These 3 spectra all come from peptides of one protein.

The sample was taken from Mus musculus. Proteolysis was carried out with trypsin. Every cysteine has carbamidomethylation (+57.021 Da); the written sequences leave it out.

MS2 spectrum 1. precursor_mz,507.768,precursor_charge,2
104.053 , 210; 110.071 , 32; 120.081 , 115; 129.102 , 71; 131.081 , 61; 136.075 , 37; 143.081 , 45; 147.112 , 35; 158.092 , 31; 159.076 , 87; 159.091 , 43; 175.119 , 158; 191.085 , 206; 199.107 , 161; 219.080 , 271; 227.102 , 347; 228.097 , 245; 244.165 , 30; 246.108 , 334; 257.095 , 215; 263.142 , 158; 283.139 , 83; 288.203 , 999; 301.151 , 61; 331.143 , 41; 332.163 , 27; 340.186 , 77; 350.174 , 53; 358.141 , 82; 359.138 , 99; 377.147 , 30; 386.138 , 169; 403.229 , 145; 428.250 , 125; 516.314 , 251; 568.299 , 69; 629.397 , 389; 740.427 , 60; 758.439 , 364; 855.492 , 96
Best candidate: [Formyl]-MPELIDIR (85%); other (15%)
Peak labels:
104.053 , 210 = imm. M; 110.071 , 32 = unassigned; 120.081 , 115 = unassigned; 129.102 , 71 = unassigned; 131.081 , 61 = unassigned; 136.075 , 37 = unassigned; 143.081 , 45 = unassigned; 147.112 , 35 = unassigned; 158.092 , 31 = y1-NH3+; 159.076 , 87 = unassigned; 159.091 , 43 = unassigned; 175.119 , 158 = y1+; 191.085 , 206 = unassigned; 199.107 , 161 = int PE-CO; 219.080 , 271 = unassigned; 227.102 , 347 = int PE; 228.097 , 245 = unassigned; 244.165 , 30 = unassigned; 246.108 , 334 = unassigned; 257.095 , 215 = b2+; 263.142 , 158 = unassigned; 283.139 , 83 = unassigned; 288.203 , 999 = y2+; 301.151 , 61 = unassigned; 331.143 , 41 = unassigned; 332.163 , 27 = unassigned; 340.186 , 77 = int PEL; 350.174 , 53 = unassigned; 358.141 , 82 = a3+; 359.138 , 99 = unassigned; 377.147 , 30 = unassigned; 386.138 , 169 = b3+; 403.229 , 145 = y3+; 428.250 , 125 = y7++; 516.314 , 251 = y4+; 568.299 , 69 = int PELID; 629.397 , 389 = y5+; 740.427 , 60 = y6-H2O+; 758.439 , 364 = y6+; 855.492 , 96 = y7+

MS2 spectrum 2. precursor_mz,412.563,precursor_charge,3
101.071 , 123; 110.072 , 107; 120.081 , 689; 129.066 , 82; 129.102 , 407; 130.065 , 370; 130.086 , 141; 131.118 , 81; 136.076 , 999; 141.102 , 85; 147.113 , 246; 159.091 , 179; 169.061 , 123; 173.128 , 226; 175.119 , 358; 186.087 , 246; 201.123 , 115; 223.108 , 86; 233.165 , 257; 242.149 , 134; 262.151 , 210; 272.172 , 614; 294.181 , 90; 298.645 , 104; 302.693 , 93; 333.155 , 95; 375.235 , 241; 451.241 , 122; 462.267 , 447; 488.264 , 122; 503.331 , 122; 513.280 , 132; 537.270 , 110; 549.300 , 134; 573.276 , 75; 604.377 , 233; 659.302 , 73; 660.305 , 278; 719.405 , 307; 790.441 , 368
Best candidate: IFGQAN[Deamidated]TSLKR (99%)
Peak labels:
101.071 , 123 = imm. Q; 110.072 , 107 = unassigned; 120.081 , 689 = imm. F; 129.066 , 82 = unassigned; 129.102 , 407 = unassigned; 130.065 , 370 = unassigned; 130.086 , 141 = unassigned; 131.118 , 81 = unassigned; 136.076 , 999 = unassigned; 141.102 , 85 = unassigned; 147.113 , 246 = unassigned; 159.091 , 179 = unassigned; 169.061 , 123 = unassigned; 173.128 , 226 = unassigned; 175.119 , 358 = y1+; 186.087 , 246 = unassigned; 201.123 , 115 = unassigned; 223.108 , 86 = unassigned; 233.165 , 257 = a2+; 242.149 , 134 = unassigned; 262.151 , 210 = unassigned; 272.172 , 614 = unassigned; 294.181 , 90 = y5-NH3++; 298.645 , 104 = unassigned; 302.693 , 93 = y5++; 333.155 , 95 = int FGQ; 375.235 , 241 = unassigned; 451.241 , 122 = y8-NH3++; 462.267 , 447 = unassigned; 488.264 , 122 = y9++; 503.331 , 122 = y4+; 513.280 , 132 = unassigned; 537.270 , 110 = unassigned; 549.300 , 134 = unassigned; 573.276 , 75 = unassigned; 604.377 , 233 = y5+; 659.302 , 73 = unassigned; 660.305 , 278 = unassigned; 719.405 , 307 = y6+; 790.441 , 368 = y7+

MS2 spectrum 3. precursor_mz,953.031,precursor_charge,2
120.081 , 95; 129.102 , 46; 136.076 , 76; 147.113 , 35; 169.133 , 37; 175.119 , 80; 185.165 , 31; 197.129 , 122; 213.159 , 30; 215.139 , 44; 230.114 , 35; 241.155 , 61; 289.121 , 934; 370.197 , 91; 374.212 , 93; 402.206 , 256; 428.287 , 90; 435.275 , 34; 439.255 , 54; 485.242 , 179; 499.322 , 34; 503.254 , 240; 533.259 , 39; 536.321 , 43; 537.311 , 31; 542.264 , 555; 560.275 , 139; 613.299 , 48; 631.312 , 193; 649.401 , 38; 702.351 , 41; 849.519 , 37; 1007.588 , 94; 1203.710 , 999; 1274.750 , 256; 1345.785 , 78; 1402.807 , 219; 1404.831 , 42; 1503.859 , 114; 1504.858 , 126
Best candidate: [Formyl]-LM[Oxidation]ITGAAPVSATVLTFLR (90%)
Peak labels:
120.081 , 95 = imm. F; 129.102 , 46 = unassigned; 136.076 , 76 = unassigned; 147.113 , 35 = unassigned; 169.133 , 37 = int PV-CO; 175.119 , 80 = y1+; 185.165 , 31 = int VL-CO; 197.129 , 122 = int PV; 213.159 , 30 = int VL; 215.139 , 44 = int IT; 230.114 , 35 = int TGA; 241.155 , 61 = unassigned; 289.121 , 934 = b2+; 370.197 , 91 = unassigned; 374.212 , 93 = a3+; 402.206 , 256 = b3+; 428.287 , 90 = unassigned; 435.275 , 34 = y3+; 439.255 , 54 = b4-CH4SO+; 485.242 , 179 = b4-H2O+; 499.322 , 34 = unassigned; 503.254 , 240 = b4+; 533.259 , 39 = unassigned; 536.321 , 43 = y4+; 537.311 , 31 = unassigned; 542.264 , 555 = b5-H2O+; 560.275 , 139 = b5+; 613.299 , 48 = b6-H2O+; 631.312 , 193 = b6+; 649.401 , 38 = y5+; 702.351 , 41 = b7+; 849.519 , 37 = y7+; 1007.588 , 94 = y9+; 1203.710 , 999 = y11+; 1274.750 , 256 = y12+; 1345.785 , 78 = y13+; 1402.807 , 219 = y14+; 1404.831 , 42 = unassigned; 1503.859 , 114 = y15+; 1504.858 , 126 = y15+ M+1

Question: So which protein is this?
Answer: Long-chain-fatty-acid--CoA ligase 1 (Acsl1, P41216).

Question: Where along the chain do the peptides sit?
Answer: MPELIDIR (12-19), IFGQANTSLKR (378-388), LMITGAAPVSATVLTFLR (431-448).

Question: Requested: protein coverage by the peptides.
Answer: Covered: 37 of 699 residues = 5%.